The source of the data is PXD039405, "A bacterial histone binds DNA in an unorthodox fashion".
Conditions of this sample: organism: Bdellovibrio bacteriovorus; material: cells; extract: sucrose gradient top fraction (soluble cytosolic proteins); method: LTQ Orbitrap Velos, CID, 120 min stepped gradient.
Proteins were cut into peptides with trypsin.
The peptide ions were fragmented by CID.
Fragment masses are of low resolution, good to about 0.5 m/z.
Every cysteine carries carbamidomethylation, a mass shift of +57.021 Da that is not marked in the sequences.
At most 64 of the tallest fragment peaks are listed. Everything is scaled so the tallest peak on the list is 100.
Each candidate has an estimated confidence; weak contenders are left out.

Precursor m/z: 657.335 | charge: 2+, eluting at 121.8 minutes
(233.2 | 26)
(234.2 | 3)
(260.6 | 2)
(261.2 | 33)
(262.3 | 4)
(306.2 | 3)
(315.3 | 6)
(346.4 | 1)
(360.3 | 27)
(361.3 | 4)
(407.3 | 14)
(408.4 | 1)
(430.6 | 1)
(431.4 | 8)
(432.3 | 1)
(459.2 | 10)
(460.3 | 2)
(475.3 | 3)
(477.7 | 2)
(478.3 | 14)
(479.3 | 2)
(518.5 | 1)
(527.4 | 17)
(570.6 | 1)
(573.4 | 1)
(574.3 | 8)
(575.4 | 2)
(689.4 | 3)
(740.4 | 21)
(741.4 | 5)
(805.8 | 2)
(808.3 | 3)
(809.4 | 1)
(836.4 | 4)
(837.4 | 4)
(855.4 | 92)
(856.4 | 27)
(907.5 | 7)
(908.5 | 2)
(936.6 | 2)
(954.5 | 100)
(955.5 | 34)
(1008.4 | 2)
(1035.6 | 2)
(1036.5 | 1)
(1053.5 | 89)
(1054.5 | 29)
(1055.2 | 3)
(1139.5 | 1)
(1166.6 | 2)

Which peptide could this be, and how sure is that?
1) FLVVDDFATMR (99%)

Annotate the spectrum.
y(2) at 306.2; y(3) at 407.3; y(4) at 478.3; y(6) at 740.4; y(7) at 855.4; y(8) at 954.5; y(9) at 1053.5; y(9)++ at 527.4; b(2) at 261.2; b(3) at 360.3; b(4) at 459.2; b(5) at 574.3; b(6) at 689.4; b(7) at 836.4; b(8) at 907.5; b(9) at 1008.4; y(7)-H2O at 837.4; a(2) at 233.2; a(4) at 431.4; b(3) isotope at 361.3; y(3) isotope at 408.4; y(4) isotope at 479.3; b(5) isotope at 575.4; y(6) isotope at 741.4; y(7) isotope at 856.4; b(8) isotope at 908.5; y(8) isotope at 955.5; y(9) isotope at 1054.5

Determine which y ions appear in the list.
y2, y3, y4, y6, y7, y8 and y9.